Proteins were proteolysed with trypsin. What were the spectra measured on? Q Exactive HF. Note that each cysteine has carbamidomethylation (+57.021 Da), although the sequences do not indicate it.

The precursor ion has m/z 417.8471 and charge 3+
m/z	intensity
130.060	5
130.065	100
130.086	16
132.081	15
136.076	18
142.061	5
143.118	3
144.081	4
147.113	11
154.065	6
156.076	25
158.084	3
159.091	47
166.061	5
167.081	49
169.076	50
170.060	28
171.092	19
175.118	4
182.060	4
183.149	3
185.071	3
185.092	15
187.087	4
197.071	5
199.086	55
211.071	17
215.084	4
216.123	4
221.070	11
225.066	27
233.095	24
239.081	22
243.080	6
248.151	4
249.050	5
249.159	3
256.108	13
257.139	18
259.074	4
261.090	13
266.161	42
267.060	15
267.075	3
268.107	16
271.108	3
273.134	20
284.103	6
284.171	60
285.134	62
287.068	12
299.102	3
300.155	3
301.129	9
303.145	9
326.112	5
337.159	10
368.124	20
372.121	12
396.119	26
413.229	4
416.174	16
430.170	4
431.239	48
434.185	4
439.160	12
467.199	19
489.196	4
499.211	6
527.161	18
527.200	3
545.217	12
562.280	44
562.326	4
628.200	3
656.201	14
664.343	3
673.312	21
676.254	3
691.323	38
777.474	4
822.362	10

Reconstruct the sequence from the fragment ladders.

Precursor (3+) at m/z 417.8471: neutral mass 1250.519 Da.

y series, C-terminal end first, starting from the mass of water plus a proton (19.018):
y1 147.113: +128.095 = K
y2 284.171: +137.058 = H
y3 431.239: +147.068 = F
y4 562.280: +131.041 = M
y5 691.323: +129.043 = E
y6 822.362: +131.039 = M
Beyond the last y ion, up to the whole peptide (MH+): 429.16 = unidentified residues

b series read N-terminus first; origin at a proton (1.007):
b2 301.129: +300.122 = possibly H + Y, or N + W (order not shown)
b3 430.170: +129.041 = E

The steps fix [300.122]EMEMFHK, where a mass stands for residues that they leave open.

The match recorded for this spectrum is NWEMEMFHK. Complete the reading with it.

Gap 300.122 -> NW (300.122)
The peptide's calculated mass is 1250.521 Da.

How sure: near certain
Labelled peaks: y2 (284.171), y3 (431.239), immonium W (159.091), y4 (562.280), y2-H2O (266.161), y5 (691.323), y5-H2O (673.312), a2 (273.134), y7-H2O^2 (467.199), y1-NH3 (130.086), MFH internal (416.174), EMFH internal (545.217), y1 (147.113), y6 (822.362), y5-H2O^2 (337.159), b2 (301.129), b2-NH3 (284.103), y3-H2O (413.229), b3 (430.170), y3^2 (216.123)